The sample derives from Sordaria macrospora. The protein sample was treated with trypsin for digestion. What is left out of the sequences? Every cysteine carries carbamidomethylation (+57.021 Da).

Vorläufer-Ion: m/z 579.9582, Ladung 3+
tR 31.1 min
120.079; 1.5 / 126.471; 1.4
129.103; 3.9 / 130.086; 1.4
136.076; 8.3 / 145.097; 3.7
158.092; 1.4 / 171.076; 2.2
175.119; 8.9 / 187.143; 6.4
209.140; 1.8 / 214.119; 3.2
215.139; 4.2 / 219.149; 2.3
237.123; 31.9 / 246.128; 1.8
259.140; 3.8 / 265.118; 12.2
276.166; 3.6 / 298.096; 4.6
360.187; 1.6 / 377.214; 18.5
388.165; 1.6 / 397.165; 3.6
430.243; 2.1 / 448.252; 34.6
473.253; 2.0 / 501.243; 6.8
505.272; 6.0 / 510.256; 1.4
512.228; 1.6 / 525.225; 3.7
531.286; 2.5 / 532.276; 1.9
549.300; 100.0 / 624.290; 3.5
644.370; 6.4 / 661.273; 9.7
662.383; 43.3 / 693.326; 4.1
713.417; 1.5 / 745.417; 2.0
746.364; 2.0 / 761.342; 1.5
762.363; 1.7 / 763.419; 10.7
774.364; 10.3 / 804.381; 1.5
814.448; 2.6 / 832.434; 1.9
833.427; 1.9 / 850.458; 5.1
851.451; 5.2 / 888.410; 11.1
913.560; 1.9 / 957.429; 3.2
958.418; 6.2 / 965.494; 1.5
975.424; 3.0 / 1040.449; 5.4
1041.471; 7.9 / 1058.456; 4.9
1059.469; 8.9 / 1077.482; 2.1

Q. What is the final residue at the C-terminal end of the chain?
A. It is arginine (R).

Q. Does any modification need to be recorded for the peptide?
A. None to report.

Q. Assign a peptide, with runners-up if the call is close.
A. TYVHCLNSTLTATTR
Certainty: confident, 99%

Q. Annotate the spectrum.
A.
136.076,Imm-Y
158.092,y1-NH3
175.119,y1
187.143,internal-TL-CO
215.139,internal-TL
237.123,a2
259.140,y2-NH3
265.118,b2
276.166,y2
298.096,internal-HC
360.187,y3-NH3
377.214,y3
388.165,internal-CLN
397.165,internal-VHC
430.243,y4-H2O
448.252,y4
473.253,a4
501.243,b4
525.225,internal-HCLN
531.286,y5-H2O
532.276,y5-NH3
549.300,y5
644.370,y6-H2O
661.273,b5
662.383,y6
745.417,y7-H2O
746.364,a6
763.419,y7
774.364,b6
833.427,y8-NH3
850.458,y8
888.410,b7
957.429,b8-H2O
958.418,b8-NH3
975.424,b8
1058.456,b9-H2O
1059.469,b9-NH3

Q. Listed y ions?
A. y1, y2, y3, y4, y5, y6, y7 and y8.